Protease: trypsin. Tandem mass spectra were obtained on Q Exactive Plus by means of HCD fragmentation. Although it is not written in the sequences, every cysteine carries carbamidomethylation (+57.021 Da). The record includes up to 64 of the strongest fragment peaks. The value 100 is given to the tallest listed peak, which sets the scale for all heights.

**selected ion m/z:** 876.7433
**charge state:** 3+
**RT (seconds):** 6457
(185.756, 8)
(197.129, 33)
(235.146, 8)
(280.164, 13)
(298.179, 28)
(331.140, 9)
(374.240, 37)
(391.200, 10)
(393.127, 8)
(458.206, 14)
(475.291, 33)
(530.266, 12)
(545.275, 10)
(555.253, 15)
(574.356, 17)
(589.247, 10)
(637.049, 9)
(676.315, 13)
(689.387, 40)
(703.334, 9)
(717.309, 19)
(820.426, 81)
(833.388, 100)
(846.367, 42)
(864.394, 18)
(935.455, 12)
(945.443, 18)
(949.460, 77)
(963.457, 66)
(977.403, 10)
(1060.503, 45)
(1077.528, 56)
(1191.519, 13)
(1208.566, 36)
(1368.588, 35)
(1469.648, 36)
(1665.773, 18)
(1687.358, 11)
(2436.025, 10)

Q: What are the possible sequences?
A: ELSGWQYVPVTCMQEMDVTGGLK
Posterior probability: 0.99
Alternatives: -

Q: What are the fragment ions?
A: 197.129 [int VP], 280.164 [int PVT-18], 298.179 [int PVT], 331.140 [int SGW], 374.240 [y4], 391.200 [int QYV], 393.127 [int TCM], 458.206 [int PVTC], 475.291 [y5], 530.266 [y10-18^2], 555.253 [b5-18], 574.356 [y6], 589.247 [int PVTCM], 689.387 [y7], 717.309 [int PVTCMQ], 820.426 [y8], 833.388 [y15^2], 864.394 [b7], 945.443 [b8-18], 949.460 [y9], 963.457 [b8], 1060.503 [b9], 1077.528 [y10], 1208.566 [y11], 1368.588 [y12], 1469.648 [y13], 1665.773 [y15]

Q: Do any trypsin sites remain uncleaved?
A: None present.

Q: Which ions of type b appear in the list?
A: b7, b8 and b9.

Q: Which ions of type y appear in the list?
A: y4, y5, y6, y7, y8, y9, y10, y11, y12, y13 and y15.